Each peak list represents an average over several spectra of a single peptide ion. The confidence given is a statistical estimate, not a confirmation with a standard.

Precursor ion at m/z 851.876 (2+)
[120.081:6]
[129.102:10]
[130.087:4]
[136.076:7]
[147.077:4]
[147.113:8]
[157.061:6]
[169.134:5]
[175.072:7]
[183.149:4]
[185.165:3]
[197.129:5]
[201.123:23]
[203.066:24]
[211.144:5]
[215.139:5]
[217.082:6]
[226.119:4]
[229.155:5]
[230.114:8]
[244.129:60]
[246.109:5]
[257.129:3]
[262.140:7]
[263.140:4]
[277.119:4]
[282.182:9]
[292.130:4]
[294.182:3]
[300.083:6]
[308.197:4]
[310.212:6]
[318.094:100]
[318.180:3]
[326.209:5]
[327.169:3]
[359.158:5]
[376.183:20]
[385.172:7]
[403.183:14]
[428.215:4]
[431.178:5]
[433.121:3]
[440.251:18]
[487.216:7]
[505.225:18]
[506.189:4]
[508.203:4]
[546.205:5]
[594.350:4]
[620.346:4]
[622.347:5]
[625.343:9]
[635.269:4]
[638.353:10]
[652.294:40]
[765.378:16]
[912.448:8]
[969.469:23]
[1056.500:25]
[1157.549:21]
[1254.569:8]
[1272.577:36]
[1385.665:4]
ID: SDDIDTSGFIFENDK
Est. probability: 99%
Modifications: none | Molecular formula: C73H107N17O30 | Calculated monoisotopic mass: 1701.7370 Da | Share of listed intensity explained: 73% | Bond coverage: 13 of 14 | Stretches of unproven order: S1-D2
Assigned peaks: b3 = 318.094, y2-H2O = 244.129, y5 = 652.294, y11 = 1272.577, y9 = 1056.500, b2 = 203.066, y8 = 969.469, y10 = 1157.549, y3 = 376.183, y4 = 505.225, y6 = 765.378, a4 = 403.183, y1-H2O = 129.102, y1 = 147.113, y7 = 912.448, y11-H2O = 1254.569, y4-H2O = 487.216, a2 = 175.072, y2 = 262.140, immonium F = 120.081, b3-H2O = 300.083, int(DT) = 217.082, int(TSG) = 246.109, b4 = 431.178, y3-NH3 = 359.158, b5 = 546.205, y5-NH3 = 635.269, y1-NH3 = 130.087, int(SGF) = 292.130, int(FE) = 277.119, int(FEND) = 506.189, y12 = 1385.665, int(GFI) = 318.180

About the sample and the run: Sample organism: Escherichia coli. Ions fragmented via HCD.